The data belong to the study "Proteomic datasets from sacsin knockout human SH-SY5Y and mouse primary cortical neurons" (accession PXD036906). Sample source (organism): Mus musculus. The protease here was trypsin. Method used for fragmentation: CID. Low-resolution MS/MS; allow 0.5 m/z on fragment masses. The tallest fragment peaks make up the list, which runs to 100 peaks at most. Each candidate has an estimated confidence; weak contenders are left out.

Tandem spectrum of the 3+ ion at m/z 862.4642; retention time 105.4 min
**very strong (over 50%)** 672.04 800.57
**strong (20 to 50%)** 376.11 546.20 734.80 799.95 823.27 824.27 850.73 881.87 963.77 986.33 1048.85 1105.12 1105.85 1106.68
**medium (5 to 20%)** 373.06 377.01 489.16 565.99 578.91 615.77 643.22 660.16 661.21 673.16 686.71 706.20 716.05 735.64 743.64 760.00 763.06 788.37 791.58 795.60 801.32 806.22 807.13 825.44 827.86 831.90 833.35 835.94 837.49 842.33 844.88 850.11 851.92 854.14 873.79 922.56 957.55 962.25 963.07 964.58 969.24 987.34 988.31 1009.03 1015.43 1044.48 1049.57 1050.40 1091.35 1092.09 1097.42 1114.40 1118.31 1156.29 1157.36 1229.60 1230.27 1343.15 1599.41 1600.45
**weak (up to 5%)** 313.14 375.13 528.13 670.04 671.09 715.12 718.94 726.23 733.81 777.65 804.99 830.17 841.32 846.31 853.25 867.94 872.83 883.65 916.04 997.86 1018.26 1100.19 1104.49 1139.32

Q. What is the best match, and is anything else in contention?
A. [TMT6plex]-EQGQPFQGQLSGLYYNGLK[TMT6plex]
Confidence: very high, 99%

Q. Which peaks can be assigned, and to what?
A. b10(2+) or b4 at 672.04, b13(2+) at 800.57, b14(2+) at 881.87, b12-H2O(2+) at 734.80, b18(2+) at 1105.85, b17(2+) at 1048.85, y1 at 376.11, b15(2+) at 963.77, y5 at 823.27, y3 at 546.20, y6 at 986.33, y4 at 660.16, y6 13C at 987.34, y15(2+) at 957.55, y2 at 489.16, b7 at 1044.48, y5-NH3 at 806.22, y1 13C at 377.01, b11-H2O(2+) at 706.20, y4-NH3 at 643.22, b12(2+) at 743.64, y3-H2O at 528.13

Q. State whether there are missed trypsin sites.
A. Missed sites: 0.

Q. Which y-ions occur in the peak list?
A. y1, y2, y3, y4, y5, y6 and y15.

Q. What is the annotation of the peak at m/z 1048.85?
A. That's b17(2+) at m/z 1048.85, in other words the first 17 residues (EQGQPFQGQLSGLYYNG), charge 2+.

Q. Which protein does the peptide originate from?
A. Neurexin-1 (Nrxn1, Q9CS84), residues 1295 to 1313.